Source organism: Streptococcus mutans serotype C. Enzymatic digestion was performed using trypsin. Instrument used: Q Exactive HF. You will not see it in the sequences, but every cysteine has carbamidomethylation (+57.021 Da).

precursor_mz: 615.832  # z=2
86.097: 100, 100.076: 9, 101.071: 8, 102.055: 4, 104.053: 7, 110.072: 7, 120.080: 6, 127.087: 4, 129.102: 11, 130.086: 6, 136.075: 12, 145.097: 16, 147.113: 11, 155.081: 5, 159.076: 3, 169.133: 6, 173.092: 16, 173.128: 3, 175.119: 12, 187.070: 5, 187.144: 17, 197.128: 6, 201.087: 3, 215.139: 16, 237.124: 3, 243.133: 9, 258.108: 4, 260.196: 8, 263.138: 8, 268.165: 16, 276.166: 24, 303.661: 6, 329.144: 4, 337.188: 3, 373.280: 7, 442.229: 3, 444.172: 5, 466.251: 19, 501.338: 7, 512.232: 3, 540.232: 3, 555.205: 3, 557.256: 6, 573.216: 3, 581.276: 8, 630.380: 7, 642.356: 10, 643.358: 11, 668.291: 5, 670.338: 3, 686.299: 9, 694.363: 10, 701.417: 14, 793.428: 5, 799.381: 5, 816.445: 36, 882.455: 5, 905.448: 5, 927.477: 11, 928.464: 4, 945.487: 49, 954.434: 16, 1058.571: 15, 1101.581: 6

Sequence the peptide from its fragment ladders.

The precursor ion (m/z 615.832, charge 2+) has a neutral mass of 1229.649 Da.

We read the y series from the C-terminus, starting from water plus a proton (19.018):
y1 147.113: +128.095 = K
y2 260.196: +113.083 = L/I
y3 373.280: +113.084 = L/I
y4 501.338: +128.058 = Q
y5 630.380: +129.042 = E
y6 701.417: +71.037 = A
y7 816.445: +115.028 = D
y8 945.487: +129.042 = E
y9 1058.571: +113.084 = L/I
The whole peptide (MH+) lies 172.09 above the last y ion, matching a gap, perhaps A + T

These steps get as far as <172.09>LEDAEQLLK, leaving the gaps open. I and L are not distinguished.

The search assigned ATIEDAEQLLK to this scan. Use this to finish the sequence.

AT accounts for the 172.09 gap (calc. 172.085).
Calculated mass 1229.650 Da; observed 1229.649 Da.

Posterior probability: 99%
What each peak is:
y1 147.11
y2 260.20
y3 373.28
y4 501.34
y5 630.38
y6 701.42
y7 816.45
y8 945.49
y9 1058.57
b2 173.09
y1-H2O 129.10
y1-NH3 130.09
y8-H2O 927.48
y8-NH3 928.46
b2-H2O 155.08
b3-H2O 268.17
b5-H2O 512.23
b9-NH3 954.43
a2 145.10
int. TI-CO 187.14
int. TI-H2O 197.13
int. AE 201.09
int. TI 215.14
int. IE 243.13
int. EQ 258.11
int. AEQ 329.14
int. AEQL 442.23
int. DAEQ 444.17
imm. L/I 86.10
imm. Q 101.07
imm. E 102.06
Looks chimeric with: EGLM[+15.9949]TTIHAYTGDQMVLDGPHR/4 at m/z 615.29, with y1 175.12, b2 187.07, y4 466.25, y5 581.28, y6 694.36, y7 793.43